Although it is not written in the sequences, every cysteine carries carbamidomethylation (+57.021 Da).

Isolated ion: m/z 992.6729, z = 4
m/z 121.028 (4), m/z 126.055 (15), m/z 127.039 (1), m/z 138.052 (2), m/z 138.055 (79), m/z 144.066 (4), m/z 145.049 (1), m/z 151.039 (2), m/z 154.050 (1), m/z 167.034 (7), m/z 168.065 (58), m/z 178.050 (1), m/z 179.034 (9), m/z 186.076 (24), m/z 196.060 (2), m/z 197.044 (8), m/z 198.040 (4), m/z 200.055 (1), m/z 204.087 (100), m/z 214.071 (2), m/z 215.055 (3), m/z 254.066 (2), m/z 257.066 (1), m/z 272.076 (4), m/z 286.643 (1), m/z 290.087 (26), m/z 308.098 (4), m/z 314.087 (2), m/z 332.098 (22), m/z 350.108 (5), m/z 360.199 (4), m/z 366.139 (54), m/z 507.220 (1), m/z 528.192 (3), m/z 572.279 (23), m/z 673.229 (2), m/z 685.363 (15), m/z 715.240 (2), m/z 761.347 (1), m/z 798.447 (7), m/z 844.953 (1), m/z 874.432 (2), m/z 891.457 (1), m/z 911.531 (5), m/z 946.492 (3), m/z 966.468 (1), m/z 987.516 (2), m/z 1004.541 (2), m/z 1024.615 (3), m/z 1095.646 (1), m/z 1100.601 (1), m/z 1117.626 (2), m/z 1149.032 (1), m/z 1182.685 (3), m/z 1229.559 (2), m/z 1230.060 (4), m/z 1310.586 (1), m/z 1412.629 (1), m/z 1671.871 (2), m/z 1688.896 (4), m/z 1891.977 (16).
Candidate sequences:
- YTGN[Glycan:HexNAc5Hex4NeuGc2]ASALLILPDQGR via the M+1 peak | 90%
Chemical formula: C160H260N28O87
Theoretical neutral mass: 3965.6782 Da
Explained intensity: 80%
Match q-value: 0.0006
Residues the ladder does not order: Y1-A5, P12-D13, Q14-R16
Fragment ions: 204.087 HexNAc oxonium | 138.055 HexNAc fragment oxonium | 168.065 HexNAc-2H2O oxonium | 366.139 HexHexNAc oxonium | 290.087 NeuGc-H2O oxonium | 186.076 HexNAc-H2O oxonium | 572.279 y5 | 1891.977 Y1 | 685.363 y6 | 798.447 y7 | 911.531 y8 | 308.098 NeuGc oxonium | 144.066 HexNAc fragment oxonium | 360.199 y3 | 1688.896 Y0 | 528.192 Hex2HexNAc oxonium | 1024.615 y9 | 946.492 Y1^2 | 1182.685 y11 | 1004.541 b10 | 874.432 b9-NH3 | 987.516 b10-NH3 | 1117.626 b11 | 1100.601 b11-NH3 | 761.347 b8-NH3 | 286.643 y5^2 | 507.220 b5 | 891.457 b9 | 1095.646 y10 | 844.953 Y0^2

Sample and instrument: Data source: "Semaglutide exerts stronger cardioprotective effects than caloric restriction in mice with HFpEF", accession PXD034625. Sample species: Mus musculus. Recorded for this sample: material: blood plasma. The proteins had been digested by trypsin. Fragment ions were generated by HCD.